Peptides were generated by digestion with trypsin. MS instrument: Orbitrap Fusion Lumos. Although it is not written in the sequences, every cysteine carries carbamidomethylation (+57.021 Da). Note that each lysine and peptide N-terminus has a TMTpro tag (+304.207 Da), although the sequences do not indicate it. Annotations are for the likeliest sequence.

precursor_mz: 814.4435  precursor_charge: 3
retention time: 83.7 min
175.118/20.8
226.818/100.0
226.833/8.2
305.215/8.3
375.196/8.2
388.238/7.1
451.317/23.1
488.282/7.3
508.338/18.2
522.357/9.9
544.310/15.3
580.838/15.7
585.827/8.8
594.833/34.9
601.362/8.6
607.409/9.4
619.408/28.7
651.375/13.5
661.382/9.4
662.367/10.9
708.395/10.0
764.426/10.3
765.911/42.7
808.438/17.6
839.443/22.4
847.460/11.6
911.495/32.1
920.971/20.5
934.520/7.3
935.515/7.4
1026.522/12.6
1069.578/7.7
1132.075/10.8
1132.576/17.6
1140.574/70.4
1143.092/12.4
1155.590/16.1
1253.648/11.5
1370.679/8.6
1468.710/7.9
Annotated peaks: y1 (175.118), y3 (375.196), y4 (488.282), y5 (601.362), y6 (764.426), y7 (911.495), y8 (1026.522), y10 (1253.648), b7 2+ (544.310), b8 2+ (594.833), b9 2+ (651.375), b10 2+ (708.395), b11 2+ (765.911), b12 2+ (839.443), b13 2+ (920.971), b16 2+ (1069.578), b8-H2O 2+ (585.827), p-H2O 3+ (808.438), cleaved tag (305.215)
Best hit: VRNEGLNTLNDFYLLAER - confident
Modified residues: only the fixed ones
Monoisotopic mass: 2440.3035 Da
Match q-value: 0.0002
Residues whose order the peaks leave open: V1-N7